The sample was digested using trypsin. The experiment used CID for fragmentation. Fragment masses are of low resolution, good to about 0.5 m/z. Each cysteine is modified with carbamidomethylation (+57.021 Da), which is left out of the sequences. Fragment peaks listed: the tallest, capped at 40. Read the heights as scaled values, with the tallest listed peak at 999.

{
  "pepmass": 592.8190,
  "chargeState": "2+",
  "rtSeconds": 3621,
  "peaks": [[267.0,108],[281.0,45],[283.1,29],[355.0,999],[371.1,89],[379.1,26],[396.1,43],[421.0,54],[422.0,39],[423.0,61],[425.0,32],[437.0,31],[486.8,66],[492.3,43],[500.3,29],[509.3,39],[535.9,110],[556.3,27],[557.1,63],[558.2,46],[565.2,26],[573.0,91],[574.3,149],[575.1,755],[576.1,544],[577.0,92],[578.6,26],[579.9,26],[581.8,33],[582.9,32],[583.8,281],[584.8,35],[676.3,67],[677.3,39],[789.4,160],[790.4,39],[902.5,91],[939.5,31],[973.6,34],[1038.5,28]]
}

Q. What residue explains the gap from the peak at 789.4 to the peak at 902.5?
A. Peak-to-peak difference 113.1; matches leucine or isoleucine (L/I), residue mass 113.1.

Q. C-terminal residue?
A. K = lysine.

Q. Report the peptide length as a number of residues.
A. 10 residues.

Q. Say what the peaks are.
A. 283.1: b3 | 379.1: b4-NH3 | 396.1: b4 | 492.3: b5-NH3 | 509.3: b5 | 535.9: y9(2+) | 583.8: prec-H2O(2+) | 676.3: y5 | 677.3: y5 iso1 | 789.4: y6 | 790.4: y6 iso1 | 902.5: y7 | 939.5: b8 | 973.6: y8 | 1038.5: b9

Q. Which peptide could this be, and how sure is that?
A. NPALLDWEVK (confidence 0.99)

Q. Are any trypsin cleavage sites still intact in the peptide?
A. Zero missed sites.

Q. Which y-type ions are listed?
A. y5, y6, y7, y8 and y9.